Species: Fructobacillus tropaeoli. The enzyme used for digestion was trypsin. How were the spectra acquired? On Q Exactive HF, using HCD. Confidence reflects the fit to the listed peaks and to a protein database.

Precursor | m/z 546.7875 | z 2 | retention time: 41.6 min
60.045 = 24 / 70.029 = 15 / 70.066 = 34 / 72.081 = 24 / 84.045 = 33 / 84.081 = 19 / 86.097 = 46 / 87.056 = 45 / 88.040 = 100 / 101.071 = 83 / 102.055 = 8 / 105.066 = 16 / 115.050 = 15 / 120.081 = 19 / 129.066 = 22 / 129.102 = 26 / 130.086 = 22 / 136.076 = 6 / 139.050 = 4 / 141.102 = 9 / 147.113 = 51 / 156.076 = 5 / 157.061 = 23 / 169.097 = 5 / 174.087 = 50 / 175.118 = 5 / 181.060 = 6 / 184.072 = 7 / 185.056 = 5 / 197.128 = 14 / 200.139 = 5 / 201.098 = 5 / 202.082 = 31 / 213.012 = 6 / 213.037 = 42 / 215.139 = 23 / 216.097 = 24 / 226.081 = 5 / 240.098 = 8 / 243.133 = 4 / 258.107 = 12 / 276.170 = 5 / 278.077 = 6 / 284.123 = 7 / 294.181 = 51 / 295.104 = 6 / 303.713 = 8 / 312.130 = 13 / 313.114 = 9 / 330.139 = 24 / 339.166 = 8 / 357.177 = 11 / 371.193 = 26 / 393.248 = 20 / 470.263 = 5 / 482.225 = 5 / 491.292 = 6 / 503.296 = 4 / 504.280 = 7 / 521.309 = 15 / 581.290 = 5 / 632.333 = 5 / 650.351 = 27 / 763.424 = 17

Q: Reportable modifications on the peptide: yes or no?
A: No, none to report.

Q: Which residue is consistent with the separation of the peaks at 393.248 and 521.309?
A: Delta = 128.061; match: glutamine (Q) (residue mass 128.059).

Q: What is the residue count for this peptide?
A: The peptide has 9 residues.

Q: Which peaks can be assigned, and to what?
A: y_1 at 147.113, y_2 at 294.181, y_3 at 393.248, y_4 at 521.309, y_5 at 650.351, b_2 at 202.082, b_3 at 330.139, y_1-H2O at 129.102, y_1-NH3 at 130.086, y_2-H2O at 276.170, y_4-H2O at 503.296, y_4-NH3 at 504.280, y_5-H2O at 632.333, b_2-H2O at 184.072, b_2-NH3 at 185.056, b_3-H2O at 312.130, b_3-NH3 at 313.114, a_1 at 87.056, a_2 at 174.087, internal LE-CO at 215.139, internal SQ at 216.097, internal EQ-H2O at 240.098, internal LE at 243.133, internal EQ at 258.107, internal EQV-H2O at 339.166, internal EQV at 357.177, internal QLE at 371.193, internal LEQV at 470.263, immonium S at 60.045, immonium V at 72.081, immonium E-H2O at 84.045, immonium K-NH3 at 84.081, immonium L/I at 86.097, immonium Q at 101.071, immonium E at 102.055, immonium F at 120.081

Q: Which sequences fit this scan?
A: NSQLEQVFK
Match probability: 0.99
Lower-ranked matches: none found

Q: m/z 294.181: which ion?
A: The m/z 294.181 peak is y_2, meaning the last 2 residues (FK), charge 1+.

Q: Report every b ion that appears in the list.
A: b2 and b3.